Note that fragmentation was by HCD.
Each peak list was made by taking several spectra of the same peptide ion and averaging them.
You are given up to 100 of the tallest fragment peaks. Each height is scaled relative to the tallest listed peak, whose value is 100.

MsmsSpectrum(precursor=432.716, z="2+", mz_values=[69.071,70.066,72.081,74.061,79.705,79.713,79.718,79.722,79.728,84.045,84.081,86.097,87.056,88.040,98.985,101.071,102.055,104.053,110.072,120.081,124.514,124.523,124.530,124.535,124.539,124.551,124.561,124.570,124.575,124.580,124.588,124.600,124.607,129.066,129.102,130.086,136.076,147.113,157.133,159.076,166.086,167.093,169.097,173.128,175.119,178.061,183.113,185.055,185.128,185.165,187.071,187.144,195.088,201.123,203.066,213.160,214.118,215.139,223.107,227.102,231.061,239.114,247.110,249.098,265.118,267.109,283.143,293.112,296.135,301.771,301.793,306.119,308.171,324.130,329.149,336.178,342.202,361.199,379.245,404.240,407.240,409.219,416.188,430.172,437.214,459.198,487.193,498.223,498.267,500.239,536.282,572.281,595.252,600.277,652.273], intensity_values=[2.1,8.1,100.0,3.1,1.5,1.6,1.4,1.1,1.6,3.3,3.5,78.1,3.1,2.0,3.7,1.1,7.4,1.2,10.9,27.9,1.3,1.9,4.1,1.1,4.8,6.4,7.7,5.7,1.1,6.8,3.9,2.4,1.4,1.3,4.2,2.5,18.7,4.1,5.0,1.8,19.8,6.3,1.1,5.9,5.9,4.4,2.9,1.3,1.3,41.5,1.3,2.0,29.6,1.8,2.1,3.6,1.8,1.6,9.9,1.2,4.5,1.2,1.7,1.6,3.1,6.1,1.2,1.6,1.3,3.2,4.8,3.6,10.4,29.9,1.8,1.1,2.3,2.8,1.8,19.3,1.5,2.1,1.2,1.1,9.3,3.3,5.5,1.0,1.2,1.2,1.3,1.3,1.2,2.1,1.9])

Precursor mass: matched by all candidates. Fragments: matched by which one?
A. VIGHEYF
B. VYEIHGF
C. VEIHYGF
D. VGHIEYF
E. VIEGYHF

A. Matched b and y ion counts: 7 for A, 2 for B, 3 for C, 4 for D and 4 for E.

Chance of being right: 98%
Fragment matches:
  72.081 Imm-V
  86.097 Imm-L/I
  185.165 a2
  324.130 internal GHE
  195.088 internal GH
  120.081 Imm-F
  166.086 y1
  136.076 Imm-Y
  110.072 Imm-H
  308.171 internal IGH
  437.214 internal IGHE
  102.055 Imm-E
  167.093 internal GH-CO
  267.109 internal HE
  487.193 internal GHEY
  213.160 b2
  306.119 internal GHE-H2O
  84.045 Imm-E-H2O
  265.118 internal EY-CO
  652.273 y5
  379.245 a4
  329.149 y2
  249.098 internal HE-H2O
  293.112 internal EY
  407.240 b4
  536.282 b5
  239.114 internal HE-CO
  595.252 y4
  430.172 internal HEY